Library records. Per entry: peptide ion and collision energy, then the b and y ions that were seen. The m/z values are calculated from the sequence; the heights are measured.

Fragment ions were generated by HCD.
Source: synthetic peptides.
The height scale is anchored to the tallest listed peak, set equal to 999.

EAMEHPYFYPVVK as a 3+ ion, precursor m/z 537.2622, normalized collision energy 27
147.1128 : 100 <y1>
201.0870 : 50 <b2>
221.6548 : 260 <y4(2+)>
246.1812 : 200 <y2>
303.1865 : 100 <y5(2+)>
345.2496 : 50 <y3>
376.7207 : 20 <y6(2+)>
442.3024 : 949 <y4>
506.7787 : 370 <y8(2+)>
575.3082 : 370 <y9(2+)>
598.2289 : 30 <b5>
605.3657 : 310 <y5>
639.8295 : 609 <y10(2+)>
705.3497 : 999 <y11(2+)>
732.3369 : 100 <b12(2+)>
740.8683 : 170 <y12(2+)>
752.4341 : 230 <y6>
915.4974 : 70 <y7>
1005.4135 : 10 <b8>
1012.5502 : 559 <y8>

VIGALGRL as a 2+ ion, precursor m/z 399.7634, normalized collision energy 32
213.1598 : 70 <b2>
270.1812 : 40 <b3>
345.2245 : 60 <y3>
458.3085 : 60 <y4>
529.3456 : 50 <y5>
586.3671 : 999 <y6>
699.4512 : 120 <y7>

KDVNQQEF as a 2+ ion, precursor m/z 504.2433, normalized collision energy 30
166.0863 : 999 <y1>
293.1532 : 110 <b5(2+)>
295.1288 : 70 <y2>
343.1976 : 60 <b3>
357.1825 : 120 <b6(2+)>
421.7038 : 100 <b7(2+)>
423.1874 : 60 <y3>
457.2405 : 70 <b4>
551.2460 : 40 <y4>
585.2991 : 140 <b5>
713.3577 : 250 <b6>
842.4003 : 320 <b7>

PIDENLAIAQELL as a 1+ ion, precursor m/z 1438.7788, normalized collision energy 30
326.1711 : 400 <b3>
455.2137 : 370 <b4>
569.2566 : 380 <b5>
682.3406 : 659 <b6>
753.3777 : 999 <b7>
866.4618 : 420 <b8>
937.4989 : 250 <b9>